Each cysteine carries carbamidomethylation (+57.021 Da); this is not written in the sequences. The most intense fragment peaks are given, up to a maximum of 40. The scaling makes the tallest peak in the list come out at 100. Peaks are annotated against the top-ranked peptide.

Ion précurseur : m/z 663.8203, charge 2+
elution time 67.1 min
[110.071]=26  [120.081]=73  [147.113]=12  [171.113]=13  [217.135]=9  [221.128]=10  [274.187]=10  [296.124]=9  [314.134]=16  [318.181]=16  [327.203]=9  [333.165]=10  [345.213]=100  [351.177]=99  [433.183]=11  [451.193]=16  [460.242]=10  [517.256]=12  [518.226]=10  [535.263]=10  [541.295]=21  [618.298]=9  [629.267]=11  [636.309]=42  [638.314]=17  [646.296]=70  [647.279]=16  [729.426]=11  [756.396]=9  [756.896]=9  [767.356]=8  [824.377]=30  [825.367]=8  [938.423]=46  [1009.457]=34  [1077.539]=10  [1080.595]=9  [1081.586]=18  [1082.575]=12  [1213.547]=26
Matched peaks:
mz,ion
120.08,imm F
147.11,y1
171.11,b2
318.18,b3
638.31,y5
767.36,y6
824.38,y7
938.42,y8
1009.46,y9
1213.55,y11
Call: IGFANGESFQEK
P(correct): 99%
Modified residues: none
Formula: C59H87N15O20
Bonds covered: 8 of 11
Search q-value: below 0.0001
Measured neutral mass: 1325.626 Da

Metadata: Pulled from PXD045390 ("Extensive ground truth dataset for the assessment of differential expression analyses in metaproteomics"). Protease used: trypsin. The measurements used Orbitrap Exploris 480 as the mass spectrometer and HCD for fragmentation.